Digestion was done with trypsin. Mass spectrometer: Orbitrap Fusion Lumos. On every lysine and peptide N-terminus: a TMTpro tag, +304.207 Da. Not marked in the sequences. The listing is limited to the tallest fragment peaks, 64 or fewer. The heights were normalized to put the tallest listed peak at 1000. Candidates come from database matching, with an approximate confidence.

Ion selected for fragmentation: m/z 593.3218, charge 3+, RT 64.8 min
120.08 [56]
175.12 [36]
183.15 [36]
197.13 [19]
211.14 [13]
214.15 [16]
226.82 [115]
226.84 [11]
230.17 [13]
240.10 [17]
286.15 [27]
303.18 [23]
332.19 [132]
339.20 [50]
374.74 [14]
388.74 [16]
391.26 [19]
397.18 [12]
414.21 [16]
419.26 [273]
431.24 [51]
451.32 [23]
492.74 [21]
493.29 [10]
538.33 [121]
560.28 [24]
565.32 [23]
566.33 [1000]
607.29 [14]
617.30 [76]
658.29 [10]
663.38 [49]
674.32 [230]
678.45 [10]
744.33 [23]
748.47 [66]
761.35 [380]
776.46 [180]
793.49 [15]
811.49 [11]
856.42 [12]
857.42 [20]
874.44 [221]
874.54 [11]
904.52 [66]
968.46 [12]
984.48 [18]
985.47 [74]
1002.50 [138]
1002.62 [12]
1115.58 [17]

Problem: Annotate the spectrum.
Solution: 175.12 y1; 303.18 y2; 431.24 y3; 560.28 y4; 617.30 y5; 674.32 y6; 761.35 y7; 874.44 y8; 1002.50 y9; 1115.58 y10; 419.26 b1; 566.33 b2; 663.38 b3; 776.46 b4; 904.52 b5; 286.15 y2-NH3; 414.21 y3-NH3; 744.33 y7-NH3; 856.42 y8-H2O; 984.48 y9-H2O; 985.47 y9-NH3; 492.74 y9-H2O 2+; 391.26 a1; 538.33 a2; 748.47 a4; 183.15 int(PI-CO); 211.14 int(PI); 339.20 int(PIQ); 120.08 Imm-F

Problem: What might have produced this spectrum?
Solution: NFPIQLSGGEQQR
P(correct): 99%

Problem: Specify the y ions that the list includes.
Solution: y1, y2, y3, y4, y5, y6, y7, y8, y9 and y10.

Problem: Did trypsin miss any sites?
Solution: Zero missed sites.